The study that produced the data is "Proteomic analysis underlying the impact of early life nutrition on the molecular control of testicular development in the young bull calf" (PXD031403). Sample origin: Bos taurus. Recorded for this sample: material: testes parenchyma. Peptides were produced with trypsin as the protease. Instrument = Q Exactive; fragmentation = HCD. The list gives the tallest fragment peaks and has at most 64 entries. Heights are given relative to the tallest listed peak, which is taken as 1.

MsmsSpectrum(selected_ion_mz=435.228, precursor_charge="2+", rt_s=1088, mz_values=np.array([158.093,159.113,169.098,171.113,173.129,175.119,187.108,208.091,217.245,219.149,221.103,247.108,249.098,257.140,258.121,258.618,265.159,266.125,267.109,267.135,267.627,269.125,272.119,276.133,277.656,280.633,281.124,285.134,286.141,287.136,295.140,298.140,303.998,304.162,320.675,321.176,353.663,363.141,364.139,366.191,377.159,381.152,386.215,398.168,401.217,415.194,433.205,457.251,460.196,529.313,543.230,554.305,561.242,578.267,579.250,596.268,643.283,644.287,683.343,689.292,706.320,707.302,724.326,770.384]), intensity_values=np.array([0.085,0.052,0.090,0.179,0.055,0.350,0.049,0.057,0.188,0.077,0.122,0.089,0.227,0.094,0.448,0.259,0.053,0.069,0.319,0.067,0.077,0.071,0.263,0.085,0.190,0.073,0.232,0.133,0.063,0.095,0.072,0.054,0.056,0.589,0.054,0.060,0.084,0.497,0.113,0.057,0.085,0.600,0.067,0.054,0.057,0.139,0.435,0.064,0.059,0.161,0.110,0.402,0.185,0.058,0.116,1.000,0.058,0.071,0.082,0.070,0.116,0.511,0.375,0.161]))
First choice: VSEPAGGPR
Estimated confidence: 0.99
Mods: none | Molecular formula: C36H60N12O13 | Intensity explained: 15% | Bond coverage: 6 of 8 | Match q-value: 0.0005 | Protein: Ataxin 2 like (ATXN2L, A0A3Q1MR95) | Location: 168-176 | Organism: Bos taurus | Residues whose order the peaks leave open: G6-P8
Identified fragments:
mz,ion
175.119,y1
386.215,y4
457.251,y5
554.305,y6
277.656,y6^2+
683.343,y7
770.384,y8
187.108,b2
158.093,y1-NH3
169.098,b2-H2O
298.140,b3-H2O
159.113,a2
Further peaks fit a co-eluting peptide: EHNPTQYEER/3 at m/z 434.86, with b2 267.109, y2 304.162, b3 381.152, y3 433.205, b5 579.250, y4 596.268, y5 724.326